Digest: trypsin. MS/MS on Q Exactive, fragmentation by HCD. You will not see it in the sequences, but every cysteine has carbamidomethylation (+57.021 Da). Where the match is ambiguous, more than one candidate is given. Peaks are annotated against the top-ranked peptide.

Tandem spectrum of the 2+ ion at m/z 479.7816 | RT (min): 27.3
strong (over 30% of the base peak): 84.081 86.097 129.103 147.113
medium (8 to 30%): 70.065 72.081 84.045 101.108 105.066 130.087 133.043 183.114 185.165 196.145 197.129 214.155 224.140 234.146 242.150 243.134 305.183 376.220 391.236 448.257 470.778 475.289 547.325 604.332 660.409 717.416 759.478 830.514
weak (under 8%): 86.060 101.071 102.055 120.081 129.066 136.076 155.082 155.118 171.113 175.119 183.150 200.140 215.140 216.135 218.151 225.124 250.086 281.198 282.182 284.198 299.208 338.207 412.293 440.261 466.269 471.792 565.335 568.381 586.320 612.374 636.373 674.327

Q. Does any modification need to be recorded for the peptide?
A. No reportable modification.

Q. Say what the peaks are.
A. 147.113 = y1+ +K | 234.146 = y2+ +S | 305.183 = y3+ +A | 376.220 = y4+ +A | 475.289 = y5+ +V | 604.332 = y6+ +E | 717.416 = y7+ +L | 242.150 = b2+ +QL | 129.103 = y1-H2O+ | 130.087 = y1-NH3+ | 216.135 = y2-H2O+ | 586.320 = y6-H2O+ | 224.140 = b2-H2O+ | 225.124 = b2-NH3+ | 338.207 = b3-NH3+ | 466.269 = b4-H2O+ | 565.335 = b5-H2O+ | 636.373 = b6-H2O+ | 101.071 = a1+ | 214.155 = a2+ | 470.778 = precursor-H2O++ | 171.113 = internal VA | 215.140 = internal LE-CO | 243.134 = internal LE | 72.081 = immonium V | 84.045 = immonium E-H2O | 84.081 = immonium K-NH3 | 86.097 = immonium L/I | 101.108 = immonium K | 102.055 = immonium E

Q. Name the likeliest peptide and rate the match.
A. QLLEVAASK, almost certain, 99%

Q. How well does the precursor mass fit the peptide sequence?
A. The theoretical m/z is 479.7820, which gives an error of -0.9 ppm.